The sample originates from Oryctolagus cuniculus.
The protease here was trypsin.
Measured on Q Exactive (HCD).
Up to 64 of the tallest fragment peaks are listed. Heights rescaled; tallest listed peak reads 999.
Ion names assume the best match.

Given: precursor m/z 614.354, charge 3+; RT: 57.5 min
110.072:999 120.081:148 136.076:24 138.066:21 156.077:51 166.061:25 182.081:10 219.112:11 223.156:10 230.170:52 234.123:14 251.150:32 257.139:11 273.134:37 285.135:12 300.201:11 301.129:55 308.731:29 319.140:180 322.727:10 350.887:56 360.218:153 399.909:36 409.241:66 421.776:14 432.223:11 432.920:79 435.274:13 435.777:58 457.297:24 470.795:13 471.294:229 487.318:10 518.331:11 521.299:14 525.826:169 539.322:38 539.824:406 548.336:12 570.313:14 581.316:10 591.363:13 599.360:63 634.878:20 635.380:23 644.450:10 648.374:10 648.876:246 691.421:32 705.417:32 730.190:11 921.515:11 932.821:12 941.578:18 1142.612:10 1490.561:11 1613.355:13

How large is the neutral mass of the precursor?
The m/z less the proton mass (1.00728), all multiplied by 3, is 1840.040 Da.

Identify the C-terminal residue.
Tyrosine, Y.

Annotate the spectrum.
{"182.081": "y1", "319.140": "y2", "432.223": "y3", "644.450": "b2", "322.727": "b2^2", "435.777": "b4^2", "941.578": "b5", "471.294": "b5^2", "539.824": "b6^2", "648.876": "b8^2", "705.417": "b9^2", "301.129": "y2-H2O", "219.112": "internal-FA", "223.156": "internal-IH-CO", "251.150": "internal-IH", "257.139": "internal-HF-CO", "285.135": "internal-HF", "435.274": "internal-ALIH", "110.072": "imm H", "120.081": "imm F", "136.076": "imm Y", "230.170": "cleaved tag"}

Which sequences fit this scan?
(tmt)-GK(tmt)PEAHFALIHY
Conf.: 0.99